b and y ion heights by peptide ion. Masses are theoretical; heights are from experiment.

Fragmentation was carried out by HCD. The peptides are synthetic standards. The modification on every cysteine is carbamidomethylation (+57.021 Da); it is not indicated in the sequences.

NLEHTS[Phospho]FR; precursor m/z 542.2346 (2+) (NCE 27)
175.12 = 30 "y1"; 228.13 = 100 "b2"; 322.19 = 91 "y2"; 357.18 = 52 "b3"; 364.15 = 41 "y5++"; 428.67 = 34 "y6++";
489.19 = 14 "y3"; 494.24 = 36 "b4"; 590.23 = 16 "y4"; 595.28 = 9 "b5"; 727.29 = 57 "y5"; 762.28 = 10 "b6";
856.33 = 43 "y6"

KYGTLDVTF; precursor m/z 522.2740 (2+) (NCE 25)
166.09 = 100 "y1"; 267.13 = 72 "y2"; 292.17 = 1 "b2"; 339.68 = 2 "b6++"; 366.20 = 2 "y3"; 389.21 = 4 "b7++";
439.73 = 21 "b8++"; 450.23 = 2 "b4"; 563.32 = 7 "b5"; 678.35 = 27 "b6"; 777.41 = 91 "b7"; 878.46 = 90 "b8"

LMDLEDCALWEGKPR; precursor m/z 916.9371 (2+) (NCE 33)
175.12 = 8 "y1"; 245.13 = 22 "b2"; 272.17 = 71 "y2"; 360.16 = 100 "b3"; 400.27 = 10 "y3"; 457.29 = 59 "y4";
473.24 = 7 "b4"; 558.78 = 6 "y9++"; 586.33 = 38 "y5"; 602.29 = 5 "b5"; 616.30 = 7 "y10++"; 680.82 = 10 "y11++";
717.31 = 8 "b6"; 737.36 = 16 "y12++"; 772.41 = 81 "y6"; 794.87 = 22 "y13++"; 860.40 = 19 "y14++"; 885.49 = 47 "y7";
948.38 = 11 "b8"; 956.53 = 34 "y8"; 1061.46 = 5 "b9"; 1116.56 = 52 "y9"; 1231.59 = 81 "y10"; 1360.63 = 58 "y11";
1473.72 = 15 "y12"; 1588.74 = 35 "y13"

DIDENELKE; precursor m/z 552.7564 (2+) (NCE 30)
148.06 = 21 "y1"; 229.12 = 31 "b2"; 276.16 = 31 "y2"; 344.15 = 9 "b3"; 389.24 = 13 "y3"; 473.19 = 2 "b4";
495.24 = 2 "y8++"; 518.28 = 4 "y4"; 632.33 = 13 "y5"; 716.27 = 6 "b6"; 761.37 = 14 "y6"; 876.39 = 100 "y7"

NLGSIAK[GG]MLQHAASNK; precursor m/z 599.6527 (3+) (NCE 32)
147.11 = 37 "y1"; 228.13 = 35 "b2"; 261.16 = 12 "y2"; 285.16 = 6 "b3"; 348.19 = 12 "y3"; 372.19 = 10 "b4";
419.22 = 10 "y4"; 434.74 = 3 "y8++"; 485.27 = 5 "b5"; 490.26 = 15 "y5"; 500.26 = 9 "y9++"; 621.32 = 19 "y10++";
627.32 = 20 "y6"; 656.84 = 42 "y11++"; 713.39 = 14 "y12++"; 755.38 = 12 "y7"; 756.90 = 19 "y13++"; 768.90 = 7 "b14++";
785.41 = 100 "y14++"; 841.95 = 8 "y15++"; 868.46 = 11 "y8"; 999.50 = 22 "y9"; 1241.64 = 6 "y10"; 1312.68 = 6 "y11"

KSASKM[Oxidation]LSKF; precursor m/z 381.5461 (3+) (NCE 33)
166.09 = 68 "y1"; 216.13 = 100 "b2"; 287.17 = 10 "b3"; 294.18 = 39 "y2"; 374.20 = 13 "b4"; 381.21 = 35 "y3";
425.23 = 3 "b8++"; 428.73 = 6 "y7++"; 464.25 = 10 "y8++"; 494.30 = 19 "y4"; 502.30 = 23 "b5"; 507.77 = 16 "y9++";
641.33 = 19 "y5"; 856.46 = 6 "y7"

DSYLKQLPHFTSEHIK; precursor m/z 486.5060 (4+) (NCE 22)
203.07 = 14 "b2"; 365.86 = 7 "y9+++"; 488.94 = 21 "y12+++"; 499.76 = 14 "y8++"; 526.63 = 36 "y13+++"; 548.28 = 43 "y9++";
561.94 = 7 "b14+++"; 580.99 = 100 "y14+++"; 610.00 = 29 "y15+++"; 613.33 = 7 "y5"; 735.37 = 14 "b6"; 773.88 = 7 "b13++"

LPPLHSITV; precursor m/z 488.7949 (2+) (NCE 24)
118.09 = 7 "y1"; 211.14 = 42 "b2"; 219.13 = 33 "y2"; 323.19 = 3 "b6++"; 379.73 = 3 "b7++"; 383.73 = 4 "y7++";
419.25 = 1 "y4"; 430.26 = 17 "b8++"; 432.25 = 92 "y8++"; 556.31 = 3 "y5"; 558.34 = 5 "b5"; 645.37 = 11 "b6";
669.39 = 1 "y6"; 758.46 = 20 "b7"; 766.45 = 100 "y7"; 859.50 = 9 "b8"; 863.50 = 20 "y8"

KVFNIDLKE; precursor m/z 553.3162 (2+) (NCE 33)
148.06 = 19 "y1"; 228.17 = 19 "b2"; 276.16 = 81 "y2"; 375.24 = 10 "b3"; 389.24 = 67 "y3"; 489.28 = 14 "b4";
504.27 = 33 "y4"; 602.37 = 24 "b5"; 617.35 = 14 "y5"; 717.39 = 100 "b6"; 731.39 = 29 "y6"; 830.48 = 57 "b7";
878.46 = 90 "y7"; 958.57 = 5 "b8"; 977.53 = 33 "y8"

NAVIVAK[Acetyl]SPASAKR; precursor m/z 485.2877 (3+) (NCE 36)
175.12 = 19 "y1"; 186.09 = 42 "b2"; 285.16 = 46 "b3"; 303.21 = 3 "y2"; 315.19 = 15 "y6++"; 358.71 = 7 "y7++";
374.25 = 3 "y3"; 398.24 = 5 "b4"; 443.76 = 10 "y8++"; 461.28 = 13 "y4"; 479.28 = 19 "y9++"; 528.81 = 13 "y10++";
532.32 = 10 "y5"; 585.35 = 3 "y11++"; 629.37 = 100 "y6"; 716.40 = 92 "y7"; 886.51 = 27 "y8"; 957.55 = 49 "y9";
1056.62 = 14 "y10"

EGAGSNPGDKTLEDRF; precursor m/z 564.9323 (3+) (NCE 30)
166.09 = 39 "y1"; 187.07 = 7 "b2"; 258.11 = 2 "b3"; 322.19 = 6 "y2"; 437.21 = 10 "y3"; 454.75 = 4 "y7++";
512.26 = 5 "y8++"; 540.77 = 7 "y9++"; 566.26 = 19 "y4"; 589.30 = 100 "y10++"; 646.32 = 25 "y11++"; 679.34 = 11 "y5";
689.83 = 18 "y12++"; 718.34 = 35 "y13++"; 753.86 = 14 "y14++"; 780.39 = 13 "y6"; 782.37 = 11 "y15++"; 908.48 = 4 "y7";
1023.51 = 2 "y8"; 1080.53 = 3 "y9"; 1177.58 = 4 "y10"

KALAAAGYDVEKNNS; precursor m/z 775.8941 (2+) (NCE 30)
200.14 = 43 "b2"; 220.09 = 19 "y2"; 313.22 = 55 "b3"; 334.14 = 40 "y3"; 384.26 = 88 "b4"; 455.30 = 98 "b5";
462.23 = 98 "y4"; 480.76 = 7 "b10++"; 526.33 = 97 "b6"; 583.36 = 26 "b7"; 591.27 = 52 "y5"; 609.33 = 12 "b12++";
666.35 = 62 "b13++"; 690.34 = 29 "y6"; 723.37 = 88 "b14++"; 746.42 = 43 "b8"; 805.37 = 31 "y7"; 861.45 = 67 "b9";
960.51 = 76 "b10"; 968.43 = 14 "y8"; 1025.45 = 72 "y9"; 1089.56 = 100 "b11"; 1096.49 = 55 "y10"; 1167.53 = 64 "y11";
1217.65 = 43 "b12"; 1238.56 = 43 "y12"; 1351.65 = 31 "y13"; 1422.69 = 19 "y14"

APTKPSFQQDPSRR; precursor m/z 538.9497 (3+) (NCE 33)
169.10 = 9 "b2"; 175.12 = 6 "y1"; 258.16 = 28 "y4++"; 270.14 = 4 "b3"; 398.24 = 2 "b4"; 517.26 = 2 "y8++";
560.78 = 4 "y9++"; 609.30 = 100 "y10++"; 673.35 = 17 "y11++"; 723.88 = 34 "y12++"; 772.40 = 6 "y13++"; 1100.54 = 3 "b10"

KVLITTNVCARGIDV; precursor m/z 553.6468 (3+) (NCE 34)
118.09 = 42 "y1"; 228.17 = 8 "b2"; 233.11 = 28 "y2"; 341.25 = 14 "b3"; 395.70 = 5 "y7++"; 454.34 = 17 "b4";
555.39 = 12 "b5"; 559.32 = 10 "y5"; 628.86 = 7 "b11++"; 630.36 = 43 "y6"; 656.43 = 8 "b6"; 657.37 = 11 "b12++";
713.91 = 6 "b13++"; 770.48 = 35 "b7"; 790.39 = 100 "y7"; 869.55 = 7 "b8"; 889.46 = 18 "y8"; 1003.50 = 10 "y9"